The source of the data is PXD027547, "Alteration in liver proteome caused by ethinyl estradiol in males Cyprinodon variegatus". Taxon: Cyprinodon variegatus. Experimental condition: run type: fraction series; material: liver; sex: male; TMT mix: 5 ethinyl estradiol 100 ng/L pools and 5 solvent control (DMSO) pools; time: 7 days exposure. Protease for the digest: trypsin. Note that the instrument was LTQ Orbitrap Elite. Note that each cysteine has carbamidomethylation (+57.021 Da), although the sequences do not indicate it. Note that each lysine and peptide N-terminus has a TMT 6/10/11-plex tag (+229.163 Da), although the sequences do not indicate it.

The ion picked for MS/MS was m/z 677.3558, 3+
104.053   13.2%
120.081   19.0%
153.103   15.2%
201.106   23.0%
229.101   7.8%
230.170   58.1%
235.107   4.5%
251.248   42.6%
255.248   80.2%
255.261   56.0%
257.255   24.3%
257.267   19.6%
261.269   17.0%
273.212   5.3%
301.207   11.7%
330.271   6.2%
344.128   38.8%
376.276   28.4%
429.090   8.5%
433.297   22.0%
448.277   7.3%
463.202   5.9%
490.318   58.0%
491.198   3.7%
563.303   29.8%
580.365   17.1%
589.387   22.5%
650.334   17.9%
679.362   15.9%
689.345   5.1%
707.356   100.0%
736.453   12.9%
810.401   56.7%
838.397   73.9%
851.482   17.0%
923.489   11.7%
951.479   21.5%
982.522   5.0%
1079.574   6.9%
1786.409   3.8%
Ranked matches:
1) AFDSGMLPMDFVNK 99%
Elemental formula: C86[13C]8H146N18[15N]2O25S2 | Order taken from the database: none
Ion assignments:
104.053   13.2% immonium M
120.081   19.0% immonium F
153.103   15.2% unknown
201.106   23.0% int(PM-CO)
229.101   7.8% int(PM)
230.170   58.1% tag ion
235.107   4.5% unknown
251.248   42.6% unknown
255.248   80.2% unknown
255.261   56.0% unknown
257.255   24.3% unknown
257.267   19.6% unknown
261.269   17.0% unknown
273.212   5.3% a1
301.207   11.7% b1
330.271   6.2% unknown
344.128   38.8% int(PMD)
376.276   28.4% y1
429.090   8.5% unknown
433.297   22.0% unknown
448.277   7.3% b2
463.202   5.9% unknown
490.318   58.0% y2
491.198   3.7% int(PMDF)
563.303   29.8% b3
580.365   17.1% unknown
589.387   22.5% y3
650.334   17.9% b4
679.362   15.9% a5
689.345   5.1% b5-H2O
707.356   100.0% b5
736.453   12.9% y4
810.401   56.7% a6
838.397   73.9% b6
851.482   17.0% y5
923.489   11.7% a7
951.479   21.5% b7
982.522   5.0% y6
1079.574   6.9% y7
1786.409   3.8% unknown